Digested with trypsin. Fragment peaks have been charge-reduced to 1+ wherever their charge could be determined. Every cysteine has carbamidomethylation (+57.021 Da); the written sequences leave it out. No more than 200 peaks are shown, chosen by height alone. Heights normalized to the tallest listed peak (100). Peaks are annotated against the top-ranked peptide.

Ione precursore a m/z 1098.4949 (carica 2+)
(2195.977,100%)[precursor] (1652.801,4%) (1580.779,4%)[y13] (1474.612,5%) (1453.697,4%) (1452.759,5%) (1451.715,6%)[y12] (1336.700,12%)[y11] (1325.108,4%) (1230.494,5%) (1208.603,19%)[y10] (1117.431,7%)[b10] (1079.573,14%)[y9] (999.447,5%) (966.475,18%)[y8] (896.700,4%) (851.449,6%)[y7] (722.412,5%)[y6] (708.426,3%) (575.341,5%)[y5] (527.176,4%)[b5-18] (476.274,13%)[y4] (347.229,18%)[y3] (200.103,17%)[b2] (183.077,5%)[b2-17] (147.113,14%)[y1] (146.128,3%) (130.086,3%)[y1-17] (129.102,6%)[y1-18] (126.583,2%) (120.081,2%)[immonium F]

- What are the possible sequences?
    AQDDDAEDKEIDEFVESLK | 99%

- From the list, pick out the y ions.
  y1, y3, y4, y5, y6, y7, y8, y9, y10, y11, y12 and y13.

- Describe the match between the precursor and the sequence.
  The calculated m/z equals 1098.4950; accordingly, the error equals -0.1 ppm.